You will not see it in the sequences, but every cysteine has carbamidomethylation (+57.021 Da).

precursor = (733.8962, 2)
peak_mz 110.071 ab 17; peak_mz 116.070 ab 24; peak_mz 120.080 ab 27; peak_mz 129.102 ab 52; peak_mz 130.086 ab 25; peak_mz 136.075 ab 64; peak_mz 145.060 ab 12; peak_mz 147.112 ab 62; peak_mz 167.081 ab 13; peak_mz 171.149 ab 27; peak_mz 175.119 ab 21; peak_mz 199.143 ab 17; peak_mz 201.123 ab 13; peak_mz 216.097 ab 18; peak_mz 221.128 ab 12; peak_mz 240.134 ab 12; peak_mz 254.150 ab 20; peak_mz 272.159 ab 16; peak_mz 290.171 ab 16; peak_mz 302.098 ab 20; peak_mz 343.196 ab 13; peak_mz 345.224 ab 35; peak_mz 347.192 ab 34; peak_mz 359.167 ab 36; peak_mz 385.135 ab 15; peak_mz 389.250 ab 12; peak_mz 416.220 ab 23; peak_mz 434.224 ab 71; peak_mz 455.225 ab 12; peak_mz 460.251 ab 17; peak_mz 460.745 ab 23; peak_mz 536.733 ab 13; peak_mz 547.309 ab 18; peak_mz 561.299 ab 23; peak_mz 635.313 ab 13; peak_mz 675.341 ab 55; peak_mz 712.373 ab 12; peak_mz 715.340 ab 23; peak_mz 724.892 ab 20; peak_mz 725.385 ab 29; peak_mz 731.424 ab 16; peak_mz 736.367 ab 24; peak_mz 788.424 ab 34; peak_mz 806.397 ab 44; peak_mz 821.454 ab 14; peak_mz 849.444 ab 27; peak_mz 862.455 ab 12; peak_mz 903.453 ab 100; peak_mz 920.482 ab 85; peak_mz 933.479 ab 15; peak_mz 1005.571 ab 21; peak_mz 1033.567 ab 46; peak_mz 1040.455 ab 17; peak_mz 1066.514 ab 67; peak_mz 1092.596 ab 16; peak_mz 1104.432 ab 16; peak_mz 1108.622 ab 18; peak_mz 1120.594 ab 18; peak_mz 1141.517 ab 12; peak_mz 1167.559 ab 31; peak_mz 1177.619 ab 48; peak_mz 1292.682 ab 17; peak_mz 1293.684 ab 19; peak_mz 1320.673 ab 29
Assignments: 147.112 [y1], 290.171 [y2], 347.192 [y3], 434.224 [y4], 547.309 [y5], 731.424 [y7], 1108.622 [y10], 359.167 [b3], 635.313 [b5], 736.367 [b6], 849.444 [b7], 920.482 [b8], 460.745 [b8++], 1033.567 [b9], 1120.594 [b10], 1177.619 [b11], 1320.673 [b12], 129.102 [y1-H2O], 130.086 [y1-NH3], 272.159 [y2-H2O], 1292.682 [y12-H2O], 903.453 [b8-NH3], 821.454 [a7], 1005.571 [a9], 1092.596 [a10], 724.892 [prec-H2O++], 725.385 [prec-NH3++], 145.060 [int(SG)], 201.123 [int(IS)], 136.075 [Imm-Y], 1293.684 [y12-H2O 13C]
Sequence: RSDYLTLAISGE(+14.02)K
Estimated confidence: 0.90
Alternatives: none
Molecular formula: C64H107N17O22
Theoretical neutral mass: 1465.7777 Da
Mass error: +0.1 ppm
Neutral mass: 1465.778 Da

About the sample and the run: The sample comes from Prevotella intermedia ATCC 25611 = DSM 20706. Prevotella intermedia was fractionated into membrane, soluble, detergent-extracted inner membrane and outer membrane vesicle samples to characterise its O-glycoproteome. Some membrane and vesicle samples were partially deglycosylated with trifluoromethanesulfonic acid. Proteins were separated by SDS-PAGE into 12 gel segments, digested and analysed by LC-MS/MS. Conditions of this sample: strain: ATCC 25611. Enzyme used for proteolysis: trypsin. The mass spectrometer used for acquisition was Orbitrap Fusion Lumos.